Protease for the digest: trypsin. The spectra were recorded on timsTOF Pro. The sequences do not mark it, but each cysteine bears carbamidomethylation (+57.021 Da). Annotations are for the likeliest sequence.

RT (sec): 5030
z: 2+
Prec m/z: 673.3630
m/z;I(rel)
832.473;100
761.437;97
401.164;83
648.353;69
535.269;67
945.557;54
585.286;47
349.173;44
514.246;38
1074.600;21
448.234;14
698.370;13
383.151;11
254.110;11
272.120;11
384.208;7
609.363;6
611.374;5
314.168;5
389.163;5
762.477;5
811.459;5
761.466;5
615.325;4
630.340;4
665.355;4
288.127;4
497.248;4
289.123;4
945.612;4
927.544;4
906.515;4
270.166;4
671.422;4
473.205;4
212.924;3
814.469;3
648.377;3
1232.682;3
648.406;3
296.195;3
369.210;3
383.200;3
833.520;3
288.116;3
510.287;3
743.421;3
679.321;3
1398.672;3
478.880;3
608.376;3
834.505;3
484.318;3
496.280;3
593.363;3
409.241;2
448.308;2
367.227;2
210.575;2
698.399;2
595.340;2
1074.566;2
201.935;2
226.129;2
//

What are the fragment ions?
254.110 -> b3-H2O, 272.120 -> b3, 288.116 -> internal SAE, 314.168 -> internal AEL, 349.173 -> y3, 383.151 -> b4-H2O, 389.163 -> internal SVSD, 401.164 -> b4, 448.234 -> y4, 514.246 -> b5, 535.269 -> y5, 585.286 -> b6, 630.340 -> y6-H2O, 648.353 -> y6, 698.370 -> b7, 743.421 -> y7-H2O, 761.437 -> y7, 811.459 -> b8, 814.469 -> y8-H2O, 832.473 -> y8, 927.544 -> y9-H2O, 945.557 -> y9, 1074.600 -> y10, 1232.682 -> y12

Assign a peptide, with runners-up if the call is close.
(ac)-ASAELALLSVSDK
Confidence: 0.99

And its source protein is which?
Bifunctional purine biosynthesis protein ATIC (atic, A0A8C9X0T6, Sander lucioperca), residues 2 to 14.